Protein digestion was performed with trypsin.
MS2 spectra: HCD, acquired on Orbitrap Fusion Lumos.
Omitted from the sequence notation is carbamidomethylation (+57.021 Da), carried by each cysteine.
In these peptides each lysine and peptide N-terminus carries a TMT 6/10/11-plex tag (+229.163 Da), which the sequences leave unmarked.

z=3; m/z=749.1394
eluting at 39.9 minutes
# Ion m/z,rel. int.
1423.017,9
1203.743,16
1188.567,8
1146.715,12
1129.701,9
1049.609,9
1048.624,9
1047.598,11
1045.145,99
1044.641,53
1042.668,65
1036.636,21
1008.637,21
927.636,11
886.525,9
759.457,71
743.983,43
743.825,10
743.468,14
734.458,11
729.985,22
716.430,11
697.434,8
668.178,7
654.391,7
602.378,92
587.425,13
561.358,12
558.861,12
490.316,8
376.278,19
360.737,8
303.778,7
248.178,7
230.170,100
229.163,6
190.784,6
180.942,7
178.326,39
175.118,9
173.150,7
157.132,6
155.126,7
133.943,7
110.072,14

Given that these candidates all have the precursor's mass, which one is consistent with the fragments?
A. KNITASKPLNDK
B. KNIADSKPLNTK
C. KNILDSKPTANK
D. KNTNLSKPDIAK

Option C, KNILDSKPTANK. Matches (b and y ions) = 3 for A, 3 for B, 13 for C and 2 for D.

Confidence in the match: 99%
Identified fragments:
| m/z | ion |
|---|---|
| 376.278 | y1 |
| 490.316 | y2 |
| 561.358 | y3 |
| 759.457 | y5 |
| 558.861 | y6^2 |
| 1203.743 | y7 |
| 602.378 | y7^2 |
| 716.430 | y9^2 |
| 587.425 | b1 |
| 927.636 | b4 |
| 1042.668 | b5 |
| 1129.701 | b6 |
| 743.983 | b7^2 |
| 743.468 | precursor-NH3^3 |
| 230.170 | intact tag |